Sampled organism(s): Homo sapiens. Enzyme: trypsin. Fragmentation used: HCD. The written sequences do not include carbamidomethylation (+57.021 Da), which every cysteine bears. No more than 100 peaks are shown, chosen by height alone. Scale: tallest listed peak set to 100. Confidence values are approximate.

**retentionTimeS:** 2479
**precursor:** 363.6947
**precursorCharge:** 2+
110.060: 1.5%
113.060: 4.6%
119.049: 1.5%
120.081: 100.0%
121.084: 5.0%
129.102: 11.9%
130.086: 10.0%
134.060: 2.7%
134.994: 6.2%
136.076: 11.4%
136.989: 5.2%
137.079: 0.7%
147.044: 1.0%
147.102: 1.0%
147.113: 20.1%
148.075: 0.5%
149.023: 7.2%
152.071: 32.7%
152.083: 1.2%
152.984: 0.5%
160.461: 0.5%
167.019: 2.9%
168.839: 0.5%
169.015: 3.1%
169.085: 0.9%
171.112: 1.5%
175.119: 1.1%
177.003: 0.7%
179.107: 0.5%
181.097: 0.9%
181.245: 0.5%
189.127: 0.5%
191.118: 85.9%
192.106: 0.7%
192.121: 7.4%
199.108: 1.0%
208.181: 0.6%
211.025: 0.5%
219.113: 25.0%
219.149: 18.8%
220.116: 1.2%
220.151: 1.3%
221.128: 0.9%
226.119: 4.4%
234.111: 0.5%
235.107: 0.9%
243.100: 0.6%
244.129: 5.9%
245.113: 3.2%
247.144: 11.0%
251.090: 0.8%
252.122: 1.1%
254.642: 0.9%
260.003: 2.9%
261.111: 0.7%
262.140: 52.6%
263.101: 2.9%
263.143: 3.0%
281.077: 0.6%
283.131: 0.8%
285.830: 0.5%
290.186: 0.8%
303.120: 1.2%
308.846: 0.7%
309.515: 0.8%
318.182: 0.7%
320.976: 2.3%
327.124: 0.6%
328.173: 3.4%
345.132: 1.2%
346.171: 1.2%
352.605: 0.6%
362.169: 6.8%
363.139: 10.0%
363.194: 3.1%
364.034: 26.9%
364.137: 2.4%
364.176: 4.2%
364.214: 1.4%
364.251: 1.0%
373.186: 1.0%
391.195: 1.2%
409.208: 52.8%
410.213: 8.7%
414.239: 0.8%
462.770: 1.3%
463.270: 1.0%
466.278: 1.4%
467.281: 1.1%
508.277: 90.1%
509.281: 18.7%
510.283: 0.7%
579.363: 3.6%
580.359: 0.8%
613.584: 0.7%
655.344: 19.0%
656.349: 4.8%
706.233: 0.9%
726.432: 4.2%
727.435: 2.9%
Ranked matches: {"AFVFDK": "99%"}
Mods: none; Calculated monoisotopic mass: 725.3748 Da; Precursor mass error: +0.0 ppm; From protein: Hepatocyte growth factor (HGF, P14210); Species: Homo sapiens; Measured neutral mass: 725.375 Da; Residues the ladder does not order: none
Peak identities: {"120.081": "imm(F)", "121.084": "imm(F)+i", "129.102": "y1-H2O", "130.086": "y1-NH3", "147.113": "y1", "191.118": "a2", "192.121": "a2+i", "219.113": "b2", "219.149": "int FV-CO", "220.116": "b2+i", "220.151": "int FV-CO+i", "235.107": "int FD-CO", "244.129": "y2-H2O", "245.113": "y2-NH3", "247.144": "int FV", "254.642": "y4^2", "262.140": "y2", "263.101": "int FD", "263.143": "y2+i", "290.186": "a3", "318.182": "b3", "328.173": "y5^2", "362.169": "int VFD", "391.195": "y3-H2O", "409.208": "y3", "410.213": "y3+i", "508.277": "y4", "509.281": "y4+i", "510.283": "y4+2i", "655.344": "y5", "656.349": "y5+i"}